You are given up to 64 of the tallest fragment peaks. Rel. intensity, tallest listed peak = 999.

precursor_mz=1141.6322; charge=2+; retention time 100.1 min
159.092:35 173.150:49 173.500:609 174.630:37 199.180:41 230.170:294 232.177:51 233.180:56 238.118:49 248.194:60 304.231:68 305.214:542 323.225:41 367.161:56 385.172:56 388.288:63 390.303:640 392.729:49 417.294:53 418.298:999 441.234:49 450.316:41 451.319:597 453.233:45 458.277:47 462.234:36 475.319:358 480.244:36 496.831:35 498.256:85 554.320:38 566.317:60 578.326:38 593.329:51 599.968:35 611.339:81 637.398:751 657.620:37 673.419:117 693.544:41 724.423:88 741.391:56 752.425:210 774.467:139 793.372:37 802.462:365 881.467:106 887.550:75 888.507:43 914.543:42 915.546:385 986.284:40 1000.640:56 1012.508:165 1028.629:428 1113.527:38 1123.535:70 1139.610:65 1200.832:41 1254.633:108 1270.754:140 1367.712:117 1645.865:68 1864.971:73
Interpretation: (tmtpro)-IGPTELLIEMEDWK(tmtpro)
How sure: confident
Chemical formula: C92[13C]14H170N18[15N]4O30S
Theoretical neutral mass: 2281.2525 Da
Error: -1.2 ppm
Share of listed intensity explained: 71%
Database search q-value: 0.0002
From protein: Fibrinogen beta chain (Fgb, P14480)
Residues: 323-336
Taxon: Rattus norvegicus
Order not fixed by the main ion series: P3-T4, I8-E9
Peak assignments: 159.092 Imm-W; 305.214 cleaved tag; 385.172 internal GPTE; 390.303 a1; 418.298 b1; 441.234 internal PTEL; 451.319 y1; 475.319 b2; 554.320 internal PTELL; 637.398 y2; 673.419 b4; 752.425 y3; 774.467 a5; 802.462 b5; 881.467 y4; 887.550 a6; 915.546 b6; 1000.640 a7; 1012.508 y5; 1028.629 b7; 1123.535 y6-H2O; 1254.633 y7; 1270.754 b9; 1367.712 y8; 1645.865 b12; 1864.971 y13

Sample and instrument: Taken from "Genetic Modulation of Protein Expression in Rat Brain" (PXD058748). Taxonomy: Rattus norvegicus. Sample details: material: whole brain. Peptides were produced with trypsin as the protease. Precursors were fragmented using HCD; instrument: Orbitrap Fusion.